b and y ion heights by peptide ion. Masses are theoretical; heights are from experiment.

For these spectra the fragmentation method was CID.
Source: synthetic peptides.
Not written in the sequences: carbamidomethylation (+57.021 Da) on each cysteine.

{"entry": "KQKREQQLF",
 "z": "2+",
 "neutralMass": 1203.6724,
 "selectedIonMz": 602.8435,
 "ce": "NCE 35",
 "mz": [257.161,279.170,385.256,399.733,407.229,463.762,520.304,535.287,538.796,541.357,664.330,670.399,798.458,820.431,926.517,948.526,1039.601,1076.585],
 "h": [2,2,1,1,1,16,100,1,23,4,1,7,6,4,3,9,1,5],
 "annotation": ["b2","y2","b3","b6^2+","y3","b7^2+","b8^2+","y4","y8^2+","b4","y5","b5","b6","y6","b7","y7","b8","y8"]}

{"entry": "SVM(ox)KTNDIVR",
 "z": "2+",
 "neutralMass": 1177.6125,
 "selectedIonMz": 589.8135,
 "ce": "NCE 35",
 "mz": [175.119,187.108,274.187,282.147,334.143,339.168,359.198,387.271,396.681,423.246,453.223,462.238,496.763,502.298,546.298,563.286,616.341,677.329,717.389,792.356,845.484,905.440,992.519,1004.508],
 "h": [3,2,4,1,6,1,1,31,1,4,1,5,100,4,6,13,15,2,51,20,29,2,8,6],
 "annotation": ["y1","b2","y2","b5^2+","b3","b6^2+","y6^2+","y3","b7^2+","y7^2+","b8^2+","b4","y8^2+","y4","y9^2+","b5","y5","b6","y6","b7","y7","b8","y8","b9"]}

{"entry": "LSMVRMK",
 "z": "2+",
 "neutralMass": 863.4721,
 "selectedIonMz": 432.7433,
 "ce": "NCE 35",
 "mz": [147.113,201.123,267.165,278.153,294.170,332.685,359.691,376.201,434.254,533.323,587.333,664.363,718.374,751.395],
 "h": [5,22,1,11,1,61,1,77,1,44,8,100,18,48],
 "annotation": ["y1","b2","y4^2+","y2","b5^2+","y5^2+","b6^2+","y6^2+","y3","y4","b5","y5","b6","y6"]}

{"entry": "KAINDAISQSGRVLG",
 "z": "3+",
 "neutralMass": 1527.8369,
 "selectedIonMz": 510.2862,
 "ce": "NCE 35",
 "mz": [157.115,189.123,200.139,214.137,251.161,288.192,294.677,307.169,313.223,358.706,363.711,402.222,407.227,427.266,444.293,458.764,471.256,494.283,501.314,514.772,542.293,543.283,588.346,608.818,613.330,621.333,665.360,670.868,700.878,716.405,726.414,727.410,803.437,813.446,916.521,941.505,987.558],
 "h": [1,3,1,1,2,2,2,1,1,8,5,13,9,2,9,14,8,4,74,1,3,2,13,3,9,8,3,100,6,5,20,18,3,3,1,1,1],
 "annotation": ["b3^2+","y2","b2","b4^2+","y5^2+","y3","y6^2+","b6^2+","b3","y7^2+","b7^2+","y8^2+","b8^2+","b4","y4","y9^2+","b9^2+","y10^2+","y5","b10^2+","b5","b11^2+","y6","y12^2+","b6","b12^2+","y13^2+","b13^2+","y14^2+","y7","b7","b14^2+","y8","b8","y9","b9","y10"]}